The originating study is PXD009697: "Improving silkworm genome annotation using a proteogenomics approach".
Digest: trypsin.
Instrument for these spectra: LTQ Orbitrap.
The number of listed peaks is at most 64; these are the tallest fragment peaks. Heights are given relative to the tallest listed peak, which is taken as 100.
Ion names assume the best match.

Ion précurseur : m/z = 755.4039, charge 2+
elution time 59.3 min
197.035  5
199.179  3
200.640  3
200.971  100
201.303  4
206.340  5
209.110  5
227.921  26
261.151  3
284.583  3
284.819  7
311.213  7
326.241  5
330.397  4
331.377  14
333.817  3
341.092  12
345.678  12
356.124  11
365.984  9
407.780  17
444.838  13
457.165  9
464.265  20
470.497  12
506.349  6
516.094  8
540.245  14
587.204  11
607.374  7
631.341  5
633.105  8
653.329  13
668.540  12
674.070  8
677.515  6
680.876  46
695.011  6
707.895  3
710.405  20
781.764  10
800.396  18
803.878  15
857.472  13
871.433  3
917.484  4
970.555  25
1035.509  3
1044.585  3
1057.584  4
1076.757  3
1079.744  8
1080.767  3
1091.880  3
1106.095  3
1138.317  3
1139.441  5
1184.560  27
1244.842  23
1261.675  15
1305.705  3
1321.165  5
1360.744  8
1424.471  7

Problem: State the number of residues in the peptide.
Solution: Its length is 14 residues.

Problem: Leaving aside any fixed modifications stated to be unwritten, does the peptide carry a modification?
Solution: No modifications to list.

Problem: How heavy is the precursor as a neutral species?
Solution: 1508.793 Da, calculated as (m/z − 1.00728) × 2.

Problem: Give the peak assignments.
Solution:
b(3) 326.241
y(5) 540.245
y(6) 653.329
b(7) 710.405
y(7) 800.396
b(8) 857.472
y(8) 871.433
b(9) 970.555
b(10) 1057.584
y(11) 1184.560
b(12) 1261.675
b(13) 1360.744

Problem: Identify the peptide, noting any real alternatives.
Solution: VLLPDTAFISGFVM
Match probability: 99%

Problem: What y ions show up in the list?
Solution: y5, y6, y7, y8 and y11.

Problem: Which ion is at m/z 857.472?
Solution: Identity of m/z 857.472: b(8) - the first 8 residues (VLLPDTAF), charge 1+.